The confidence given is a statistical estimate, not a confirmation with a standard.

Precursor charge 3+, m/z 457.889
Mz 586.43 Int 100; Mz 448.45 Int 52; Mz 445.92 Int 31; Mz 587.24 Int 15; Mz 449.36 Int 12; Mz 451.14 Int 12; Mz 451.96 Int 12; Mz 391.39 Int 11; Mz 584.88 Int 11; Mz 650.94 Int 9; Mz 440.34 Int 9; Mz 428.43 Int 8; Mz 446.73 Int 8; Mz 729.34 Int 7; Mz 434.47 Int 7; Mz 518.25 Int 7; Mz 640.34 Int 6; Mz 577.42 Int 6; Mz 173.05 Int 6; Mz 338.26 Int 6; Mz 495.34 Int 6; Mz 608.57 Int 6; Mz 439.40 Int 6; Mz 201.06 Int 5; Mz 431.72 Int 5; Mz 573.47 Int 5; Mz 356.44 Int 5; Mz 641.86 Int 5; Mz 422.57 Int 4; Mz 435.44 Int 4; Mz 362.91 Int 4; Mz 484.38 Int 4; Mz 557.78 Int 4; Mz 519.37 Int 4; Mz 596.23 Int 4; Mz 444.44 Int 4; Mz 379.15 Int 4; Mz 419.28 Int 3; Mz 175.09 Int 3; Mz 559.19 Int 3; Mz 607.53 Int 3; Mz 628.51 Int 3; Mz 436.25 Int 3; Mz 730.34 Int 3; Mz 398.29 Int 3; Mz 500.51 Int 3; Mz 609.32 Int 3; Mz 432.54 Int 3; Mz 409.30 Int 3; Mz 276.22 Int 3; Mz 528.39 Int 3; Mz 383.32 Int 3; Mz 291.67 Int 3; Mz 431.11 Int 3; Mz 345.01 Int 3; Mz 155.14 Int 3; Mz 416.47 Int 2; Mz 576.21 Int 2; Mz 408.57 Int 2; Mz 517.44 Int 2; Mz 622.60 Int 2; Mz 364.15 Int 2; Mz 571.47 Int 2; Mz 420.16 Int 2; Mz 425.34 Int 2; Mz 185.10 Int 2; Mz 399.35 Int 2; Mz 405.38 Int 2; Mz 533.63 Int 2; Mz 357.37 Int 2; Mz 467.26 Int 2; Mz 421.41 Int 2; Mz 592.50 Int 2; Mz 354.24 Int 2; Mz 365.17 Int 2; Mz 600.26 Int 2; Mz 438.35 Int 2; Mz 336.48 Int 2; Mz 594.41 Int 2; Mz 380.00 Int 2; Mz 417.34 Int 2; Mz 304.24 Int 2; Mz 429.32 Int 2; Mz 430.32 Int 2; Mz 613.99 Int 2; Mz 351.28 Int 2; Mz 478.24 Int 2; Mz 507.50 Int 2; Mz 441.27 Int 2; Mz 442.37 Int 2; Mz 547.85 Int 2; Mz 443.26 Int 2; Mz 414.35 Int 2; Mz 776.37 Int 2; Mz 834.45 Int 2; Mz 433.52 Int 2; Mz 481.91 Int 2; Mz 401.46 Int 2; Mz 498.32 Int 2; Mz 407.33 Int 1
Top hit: AEGFKDKEEYR
How sure: very high, 99%
Lower-ranked matches: none
Modified residues: none; Share of listed intensity explained: 28%; Cleavages seen: 5 of 10; From protein: Atrial natriuretic peptide receptor A (CGI_10023999, K1QGV1); Location: 134-144; Protein's organism: Magallana gigas; Neutral mass: 1370.645 Da
Ions assigned:
- y9^2+, 586.43
- y9^3+, 391.39
- y10^2+, 650.94
- y10-18^3+, 428.43
- a2, 173.05
- y2, 338.26
- b2, 201.06
- y4, 596.23
- y1, 175.09

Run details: organism=Magallana gigas. Sample conditions: material: gill mitochondria; extract: phosphoprotein-enriched mitochondrial proteins. Digest: trypsin. Fragment tolerance: 0.5 m/z.